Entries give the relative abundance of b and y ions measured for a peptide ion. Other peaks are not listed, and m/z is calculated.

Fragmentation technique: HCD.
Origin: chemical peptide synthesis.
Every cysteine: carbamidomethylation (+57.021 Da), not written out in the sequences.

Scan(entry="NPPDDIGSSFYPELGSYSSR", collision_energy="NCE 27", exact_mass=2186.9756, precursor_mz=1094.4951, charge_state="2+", peaks=[(175.1190, 58, "y1"), (212.1030, 153, "b2"), (262.1510, 46, "y2"), (309.1557, 48, "b3"), (349.1830, 76, "y3"), (424.1827, 33, "b4"), (512.2463, 66, "y4"), (539.2096, 96, "b5"), (599.2784, 54, "y5"), (652.2937, 166, "b6"), (656.2998, 234, "y6"), (709.3151, 20, "b7"), (769.3839, 139, "y7"), (796.3472, 61, "b8"), (898.4265, 56, "y8"), (988.9473, 125, "y18++"), (995.4792, 999, "y9"), (1030.4476, 69, "b10"), (1037.4736, 970, "y19++"), (1158.5426, 282, "y10"), (1193.5110, 143, "b11"), (1305.6110, 145, "y11"), (1392.6431, 157, "y12"), (1479.6750, 85, "y13"), (1536.6965, 383, "y14"), (1649.7805, 54, "y15"), (1976.8872, 91, "y18")])

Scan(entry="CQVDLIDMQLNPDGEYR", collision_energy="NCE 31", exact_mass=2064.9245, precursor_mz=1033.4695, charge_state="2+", peaks=[(175.1190, 136, "y1"), (289.0965, 999, "b2"), (338.1823, 270, "y2"), (388.1649, 317, "b3"), (503.1919, 443, "b4"), (524.2463, 785, "y4"), (616.2759, 244, "b5"), (639.2733, 37, "y5"), (729.3600, 80, "b6"), (736.3260, 782, "y6"), (844.3869, 37, "b7"), (850.3690, 472, "y7"), (963.4531, 295, "y8"), (1091.5116, 220, "y9"), (1103.4860, 22, "b9"), (1222.5521, 360, "y10"), (1337.5791, 728, "y11"), (1450.6631, 290, "y12"), (1563.7472, 107, "y13"), (1678.7742, 120, "y14")])

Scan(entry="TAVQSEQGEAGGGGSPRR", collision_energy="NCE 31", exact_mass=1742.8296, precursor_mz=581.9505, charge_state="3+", peaks=[(173.0921, 313, "b2"), (175.1190, 16, "y1"), (272.1605, 96, "b3"), (372.1990, 13, "y8++"), (400.2191, 34, "b4"), (407.7176, 52, "y9++"), (472.2389, 9, "y10++"), (487.2511, 17, "b5"), (500.7496, 134, "y11++"), (564.7789, 161, "y12++"), (629.3002, 190, "y13++"), (672.8162, 999, "y14++"), (736.8455, 785, "y15++"), (786.3797, 466, "y16++"), (821.8983, 37, "y17++")])

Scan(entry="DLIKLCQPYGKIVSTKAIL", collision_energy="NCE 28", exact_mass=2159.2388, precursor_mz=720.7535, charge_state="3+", peaks=[(132.1019, 121, "y1"), (229.1183, 999, "b2"), (245.1860, 500, "y2"), (316.2231, 83, "y3"), (342.2024, 441, "b3"), (436.2390, 168, "b7++"), (444.3181, 122, "y4"), (470.2973, 68, "b4"), (484.7653, 84, "b8++"), (486.8262, 99, "y9++"), (515.3370, 99, "y10++"), (545.3657, 59, "y5"), (583.3813, 316, "b5"), (632.3978, 258, "y6"), (645.3950, 315, "y12++"), (658.8552, 90, "b11++"), (715.3972, 935, "b12++"), (731.4662, 431, "y7"), (743.4120, 260, "b6"), (764.9315, 258, "b13++"), (789.4396, 247, "y14++"), (808.4474, 152, "b14++"), (845.9816, 439, "y15++"), (858.9713, 296, "b15++"), (871.4706, 739, "b7"), (910.0291, 653, "y16++"), (923.0188, 490, "b16++"), (958.5374, 642, "b17++"), (966.5712, 143, "y17++"), (1015.0793, 103, "b18++"), (1029.6666, 103, "y10"), (1131.5867, 93, "b9")])

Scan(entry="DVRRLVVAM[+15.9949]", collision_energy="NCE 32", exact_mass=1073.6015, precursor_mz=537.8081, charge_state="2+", peaks=[(166.0532, 496, "y1"), (237.0903, 211, "y2"), (336.1588, 34, "y3"), (370.2323, 109, "b6++"), (419.7665, 142, "b7++"), (455.2851, 237, "b8++"), (480.2946, 999, "y8++"), (909.5629, 36, "b8")])

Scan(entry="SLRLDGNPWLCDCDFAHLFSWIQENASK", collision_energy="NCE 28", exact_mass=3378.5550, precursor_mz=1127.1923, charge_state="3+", peaks=[(147.1128, 333, "y1"), (201.1234, 156, "b2"), (234.1448, 286, "y2"), (305.1819, 133, "y3"), (419.2249, 321, "y4"), (548.2675, 303, "y5"), (585.3355, 556, "b5"), (676.3260, 334, "y6"), (756.3999, 699, "b7"), (765.8886, 191, "y13++"), (789.4101, 191, "y7"), (839.4229, 139, "y14++"), (975.4894, 322, "y8"), (976.9516, 201, "y16++"), (1029.4514, 492, "b17++"), (1039.5320, 328, "b9"), (1062.5215, 400, "y9"), (1085.9935, 533, "b18++"), (1152.6160, 268, "b10"), (1159.5277, 232, "b19++"), (1209.5898, 999, "y10"), (1312.5885, 276, "y21++"), (1322.6740, 321, "y11"), (1352.6254, 279, "b22++"), (1398.1207, 158, "y23++"), (1427.6736, 202, "b12"), (1459.7328, 167, "y12"), (1573.7161, 159, "b26++"), (1702.7312, 194, "b14"), (1920.8367, 145, "b16")])

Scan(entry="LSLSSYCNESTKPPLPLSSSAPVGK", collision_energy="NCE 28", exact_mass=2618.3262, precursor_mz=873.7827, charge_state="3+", peaks=[(147.1128, 42, "y1"), (201.1234, 999, "b2"), (204.1343, 94, "y2"), (314.2074, 253, "b3"), (400.2554, 380, "y4"), (401.2395, 133, "b4"), (471.2926, 45, "y5"), (471.7664, 319, "y10++"), (558.3246, 37, "y6"), (625.3611, 606, "y13++"), (645.3566, 95, "y7"), (651.3348, 40, "b6"), (689.4086, 96, "y14++"), (732.3887, 216, "y8"), (783.4485, 123, "y16++"), (845.4727, 47, "y9"), (904.9913, 204, "y18++"), (942.5255, 647, "y10"), (985.0066, 293, "y19++"), (1066.5382, 238, "y20++"), (1110.0543, 436, "y21++"), (1110.5463, 497, "b21++"), (1152.6624, 82, "y12"), (1153.5703, 656, "y22++"), (1210.1123, 331, "y23++"), (1249.7151, 473, "y13"), (1370.6256, 39, "b12")])

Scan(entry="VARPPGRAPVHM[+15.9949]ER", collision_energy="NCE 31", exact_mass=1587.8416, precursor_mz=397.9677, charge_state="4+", peaks=[(171.1128, 21, "b2"), (175.1190, 143, "y1"), (269.1646, 37, "b8+++"), (294.6316, 46, "y4++"), (304.1616, 118, "y2"), (327.2139, 52, "b3"), (367.7246, 83, "b7++"), (380.2246, 116, "b11+++"), (389.2014, 14, "y10+++"), (392.6922, 6, "y6++"), (403.2432, 236, "b8++"), (421.5523, 60, "y11+++"), (428.2107, 9, "y7++"), (429.2364, 12, "b12+++"), (451.1969, 142, "y3"), (451.7696, 72, "b9++"), (473.5860, 11, "y12+++"), (497.2650, 236, "y13+++"), (501.3038, 999, "b10++"), (534.7720, 7, "y9++"), (569.8333, 95, "b11++"), (578.3409, 12, "b6"), (583.2984, 35, "y10++"), (588.2559, 38, "y4"), (631.8248, 47, "y11++"), (784.3770, 6, "y6")])

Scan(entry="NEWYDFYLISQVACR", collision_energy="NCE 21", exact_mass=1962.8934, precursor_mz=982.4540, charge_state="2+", peaks=[(175.1190, 81, "y1"), (244.0928, 132, "b2"), (335.1496, 226, "y2"), (406.1867, 325, "y3"), (430.1721, 319, "b3"), (505.2551, 211, "y4"), (593.2354, 128, "b4"), (633.3137, 209, "y5"), (708.2624, 118, "b5"), (720.3458, 999, "y6"), (833.4298, 479, "y7"), (855.3308, 187, "b6"), (860.9113, 271, "y13++"), (925.4326, 7, "y14++"), (946.5139, 445, "y8"), (1018.3941, 203, "b7"), (1109.5771, 337, "y9"), (1131.4781, 214, "b8"), (1244.5623, 292, "b9"), (1256.6456, 159, "y10"), (1331.5942, 43, "b10"), (1371.6726, 197, "y11"), (1459.6528, 18, "b11"), (1534.7358, 132, "y12"), (1558.7213, 54, "b12"), (1629.7584, 32, "b13"), (1720.8152, 18, "y13")])

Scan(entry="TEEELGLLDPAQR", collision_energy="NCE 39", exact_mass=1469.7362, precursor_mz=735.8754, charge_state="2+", peaks=[(175.1190, 413, "y1"), (231.0975, 273, "b2"), (360.1401, 106, "b3"), (471.2674, 999, "y4"), (586.2944, 44, "y5"), (699.3784, 79, "y6"), (812.4625, 46, "y7"), (869.4839, 159, "y8"), (982.5680, 49, "y9"), (1111.6106, 38, "y10")])

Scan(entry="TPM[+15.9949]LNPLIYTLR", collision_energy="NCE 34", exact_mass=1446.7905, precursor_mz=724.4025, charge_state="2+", peaks=[(175.1190, 236, "y1"), (199.1077, 168, "b2"), (346.1431, 87, "b3"), (389.2507, 99, "y3"), (438.2711, 54, "y7++"), (459.2272, 138, "b4"), (552.3140, 232, "y4"), (573.2701, 249, "b5"), (625.3523, 45, "y10++"), (665.3981, 77, "y5"), (673.8787, 421, "y11++"), (783.4069, 55, "b7"), (875.5349, 999, "y7"), (896.4910, 52, "b8"), (989.5778, 422, "y8"), (1102.6619, 226, "y9"), (1249.6973, 69, "y10")])